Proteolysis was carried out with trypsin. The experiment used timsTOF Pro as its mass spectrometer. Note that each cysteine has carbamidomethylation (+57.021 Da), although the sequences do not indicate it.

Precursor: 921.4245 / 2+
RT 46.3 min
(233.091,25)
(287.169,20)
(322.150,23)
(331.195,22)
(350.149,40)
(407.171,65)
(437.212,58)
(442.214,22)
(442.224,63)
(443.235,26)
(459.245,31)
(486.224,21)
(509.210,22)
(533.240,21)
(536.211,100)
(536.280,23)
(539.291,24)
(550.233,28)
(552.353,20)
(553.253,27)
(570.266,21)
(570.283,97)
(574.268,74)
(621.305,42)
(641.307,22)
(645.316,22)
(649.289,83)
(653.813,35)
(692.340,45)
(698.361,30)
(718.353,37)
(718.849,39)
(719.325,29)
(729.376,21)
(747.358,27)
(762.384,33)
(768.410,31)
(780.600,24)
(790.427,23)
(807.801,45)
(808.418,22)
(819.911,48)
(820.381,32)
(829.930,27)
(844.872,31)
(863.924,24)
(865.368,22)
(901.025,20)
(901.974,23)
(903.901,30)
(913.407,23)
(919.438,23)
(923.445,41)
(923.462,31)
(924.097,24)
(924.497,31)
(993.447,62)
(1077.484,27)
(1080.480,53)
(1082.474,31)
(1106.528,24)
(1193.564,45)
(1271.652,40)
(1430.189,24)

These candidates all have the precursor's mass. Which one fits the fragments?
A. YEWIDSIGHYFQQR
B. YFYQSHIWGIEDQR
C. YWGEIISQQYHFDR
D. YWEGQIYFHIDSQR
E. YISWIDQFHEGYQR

C. For the b and y ions, the match counts are 0 for A, 0 for B, 11 for C, 2 for D and 0 for E.

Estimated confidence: 0.99
Peaks accounted for: 437.212 is y(3), 574.268 is y(4), 993.447 is y(7), 1080.480 is y(8), 1193.564 is y(9), 718.353 is y(11)^2, 350.149 is b(2), 407.171 is b(3), 536.211 is b(4), 649.289 is b(5), 762.384 is b(6), 719.325 is y(5)-H2O, 645.316 is y(10)-NH3^2, 322.150 is a(2), 718.849 is y(11)^2+i